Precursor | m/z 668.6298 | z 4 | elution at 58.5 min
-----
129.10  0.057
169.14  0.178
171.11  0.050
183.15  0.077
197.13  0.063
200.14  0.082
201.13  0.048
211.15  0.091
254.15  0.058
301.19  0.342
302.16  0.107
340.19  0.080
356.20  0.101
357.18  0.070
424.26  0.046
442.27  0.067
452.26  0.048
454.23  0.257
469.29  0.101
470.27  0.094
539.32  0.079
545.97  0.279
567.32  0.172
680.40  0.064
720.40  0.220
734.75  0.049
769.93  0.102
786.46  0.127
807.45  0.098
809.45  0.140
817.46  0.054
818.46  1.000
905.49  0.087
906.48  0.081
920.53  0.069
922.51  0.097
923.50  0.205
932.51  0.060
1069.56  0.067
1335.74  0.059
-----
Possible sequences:
  IGN[Deamidated]ALPLENIPVGTVIH[Oxidation]NIEMKPGK [tentative, 50%]
  IGN[Deamidated]ALPLENIPVGTVIHNIEM[Oxidation]KPGK [doubtful, 35%]
  IGNALPLEN[Deamidated]IPVGTVIHNIEM[Oxidation]KPGK [doubtful, 5%]
  IGNALPLENIPVGTVIHNIEM[Oxidation]KPGK picked at isotope +1 [doubtful, 5%]
Precursor neutral mass: 2670.490 Da
Matched peaks (first sequence): 129.10: y1-H2O; 169.14: int. PV-CO; 171.11: b2; 183.15: int. LP-CO; 197.13: int. PV; 201.13: int. TV; 211.15: int. LP; 254.15: int. PVG; 301.19: y3; 340.19: int. PLE; 357.18: b4; 424.26: int. NIPV; 442.27: a5; 452.26: b5-H2O; 470.27: b5; 539.32: a6; 545.97: y15 3+; 567.32: b6; 680.40: b7; 720.40: y13 2+; 734.75: y20 3+; 769.93: y14 2+; 809.45: b8; 818.46: y15 2+; 905.49: b9-H2O; 906.48: b9-NH3; 923.50: b9; 1069.56: y9

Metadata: Sample conditions: material: bacterial cells; medium: meat simulation medium; time: exponential growth phase. Protease used: trypsin. Instrument = Q Exactive HF-X; fragmentation = HCD.